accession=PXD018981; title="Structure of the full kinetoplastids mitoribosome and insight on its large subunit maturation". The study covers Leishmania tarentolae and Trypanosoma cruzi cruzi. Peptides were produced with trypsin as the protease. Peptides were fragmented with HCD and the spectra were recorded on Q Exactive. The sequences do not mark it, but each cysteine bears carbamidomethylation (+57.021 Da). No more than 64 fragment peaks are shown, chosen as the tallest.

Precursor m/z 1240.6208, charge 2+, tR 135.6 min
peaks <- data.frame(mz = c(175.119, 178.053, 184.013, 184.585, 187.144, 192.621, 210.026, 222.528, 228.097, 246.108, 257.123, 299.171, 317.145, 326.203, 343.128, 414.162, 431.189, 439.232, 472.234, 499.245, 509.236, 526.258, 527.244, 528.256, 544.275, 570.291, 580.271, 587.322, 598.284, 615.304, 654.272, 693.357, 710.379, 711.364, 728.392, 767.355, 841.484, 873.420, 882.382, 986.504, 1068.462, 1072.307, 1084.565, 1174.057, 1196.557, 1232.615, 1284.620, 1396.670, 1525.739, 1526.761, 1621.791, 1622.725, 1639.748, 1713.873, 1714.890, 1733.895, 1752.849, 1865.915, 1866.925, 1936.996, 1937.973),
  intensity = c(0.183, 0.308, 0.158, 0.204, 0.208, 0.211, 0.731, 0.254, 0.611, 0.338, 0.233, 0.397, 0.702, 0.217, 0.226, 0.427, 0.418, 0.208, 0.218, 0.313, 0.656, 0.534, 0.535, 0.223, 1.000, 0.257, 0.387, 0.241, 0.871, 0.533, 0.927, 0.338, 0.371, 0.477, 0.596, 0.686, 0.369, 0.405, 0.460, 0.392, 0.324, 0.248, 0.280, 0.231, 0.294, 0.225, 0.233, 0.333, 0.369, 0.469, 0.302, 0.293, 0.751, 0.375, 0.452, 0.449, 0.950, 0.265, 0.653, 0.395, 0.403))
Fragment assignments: y5 = 654.272, y6 +L = 767.355, y7 +D = 882.382, y8 +W = 1068.462, y9 +K = 1196.557, y11 +LS = 1396.670, y12 +E = 1525.739, y13 +N = 1639.748, y14 +L = 1752.849, y15 +L = 1865.915, y16 +A = 1936.996, b3 +SSA = 246.108, b4 +A = 317.145, b5 +N = 431.189, b6 +L = 544.275, b7 +A = 615.304, b8 +L = 728.392, b9 +L = 841.484, b11 +NE = 1084.565, b16 = 1713.873, y13-NH3 = 1622.725, b3-H2O = 228.097, b5-NH3 = 414.162, b6-H2O = 526.258, b6-NH3 = 527.244, b7-NH3 = 598.284, b8-H2O = 710.379, b8-NH3 = 711.364, int AAN = 257.123, int ANL = 299.171, b16 isotope = 1714.890
Potential peptides:
1) SSAANLALLNELSKWDLKDYDN (high)
Modifications: none
Calculated monoisotopic mass: 2479.2231 Da
Cleavages seen: 14 of 21
Source protein: Methyltransferase domain-containing protein (LtaPh_3402200, A0A640KX16)
Organism: Leishmania tarentolae
Precursor neutral mass: 2479.227 Da